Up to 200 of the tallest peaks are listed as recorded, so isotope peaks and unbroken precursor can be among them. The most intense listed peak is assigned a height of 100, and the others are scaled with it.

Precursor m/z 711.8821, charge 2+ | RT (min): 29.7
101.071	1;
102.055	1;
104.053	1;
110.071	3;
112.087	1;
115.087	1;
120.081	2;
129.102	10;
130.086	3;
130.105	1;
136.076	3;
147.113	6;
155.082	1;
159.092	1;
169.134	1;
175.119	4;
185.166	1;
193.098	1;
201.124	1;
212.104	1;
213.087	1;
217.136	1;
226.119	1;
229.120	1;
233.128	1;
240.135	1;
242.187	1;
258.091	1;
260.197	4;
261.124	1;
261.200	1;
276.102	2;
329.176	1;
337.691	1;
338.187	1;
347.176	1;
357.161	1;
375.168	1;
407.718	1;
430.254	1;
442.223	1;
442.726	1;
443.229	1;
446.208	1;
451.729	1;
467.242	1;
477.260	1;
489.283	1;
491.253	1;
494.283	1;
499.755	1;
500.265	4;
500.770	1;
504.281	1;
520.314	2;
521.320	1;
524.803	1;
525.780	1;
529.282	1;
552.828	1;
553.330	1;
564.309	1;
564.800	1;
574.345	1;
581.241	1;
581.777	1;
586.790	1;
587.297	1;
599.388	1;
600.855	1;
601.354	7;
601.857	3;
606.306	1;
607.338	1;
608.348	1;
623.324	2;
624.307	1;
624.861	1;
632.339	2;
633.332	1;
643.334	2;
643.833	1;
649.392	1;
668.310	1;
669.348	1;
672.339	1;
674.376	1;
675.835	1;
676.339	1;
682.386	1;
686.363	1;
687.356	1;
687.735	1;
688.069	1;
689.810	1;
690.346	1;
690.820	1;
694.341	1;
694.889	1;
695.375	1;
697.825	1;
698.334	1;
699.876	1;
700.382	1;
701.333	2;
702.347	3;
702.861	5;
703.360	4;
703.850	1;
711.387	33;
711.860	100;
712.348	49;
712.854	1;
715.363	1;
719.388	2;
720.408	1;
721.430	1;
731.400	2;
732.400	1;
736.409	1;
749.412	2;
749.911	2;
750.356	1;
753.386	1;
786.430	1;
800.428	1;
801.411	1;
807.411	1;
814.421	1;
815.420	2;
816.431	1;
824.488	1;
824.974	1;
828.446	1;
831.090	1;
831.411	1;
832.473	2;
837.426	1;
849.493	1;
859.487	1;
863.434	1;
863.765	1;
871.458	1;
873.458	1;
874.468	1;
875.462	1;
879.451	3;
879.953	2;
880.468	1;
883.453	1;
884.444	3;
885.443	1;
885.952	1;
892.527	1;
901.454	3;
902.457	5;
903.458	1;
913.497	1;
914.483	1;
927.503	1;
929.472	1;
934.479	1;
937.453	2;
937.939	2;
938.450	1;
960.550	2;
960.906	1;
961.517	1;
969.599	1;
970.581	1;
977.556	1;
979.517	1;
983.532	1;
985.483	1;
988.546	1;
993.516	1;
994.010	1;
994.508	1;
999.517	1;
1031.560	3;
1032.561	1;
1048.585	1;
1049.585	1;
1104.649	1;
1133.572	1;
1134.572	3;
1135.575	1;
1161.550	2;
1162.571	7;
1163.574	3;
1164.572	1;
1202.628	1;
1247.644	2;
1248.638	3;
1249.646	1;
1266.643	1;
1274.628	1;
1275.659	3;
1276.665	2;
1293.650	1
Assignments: parent-H2O++ 702.861, y1 175.119, parent-H2O++ iso1 703.360, imm Y 136.076, y8-NH3 1031.560, b11 1248.638, y4 623.324, y6-NH3 832.473, b3 276.102, y5-NH3 719.388, y3 494.283, y4-NH3 606.306, b4 375.168, y8 1048.585, y10++ 624.861, y8-NH3 iso1 1032.561, b8 800.428, y5 736.409, imm R-NH3 112.087, y6 849.493, b7 687.356, y7 977.556, b4-H2O 357.161, imm E 102.055, y3-NH3 477.260, imm Q 101.071, b11 iso1 1249.646, b5 446.208, b9 929.472, y8 iso1 1049.585, b7-H2O 669.348, y8++ 524.803, y7++ 489.283, b3-H2O 258.091, a4 347.176
Peptide matches:
1) ACTVAQLIEYRR: firm, 99%
Modified residues: none
Calculated monoisotopic mass: 1421.7449 Da
Mass error: +3.3 ppm
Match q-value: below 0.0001
Residues the ladder does not order: A1-C2, Y10-R11
Likely co-fragmented peptide: NPARFDISPYLK (2+, m/z 710.88): y1 147.113, b2 212.104, y2 260.197, y4 520.314, b6 701.333, b7 814.421, b8 901.454

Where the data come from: Species: Akkermansia muciniphila ATCC BAA-835. Sample details: strain: MucT (ATCC BAA-835); material: cells; medium: basal medium; treatment: vehicle control; time: 21 h. Digested with trypsin. Spectra were acquired by HCD fragmentation; the instrument was Orbitrap Exploris 480.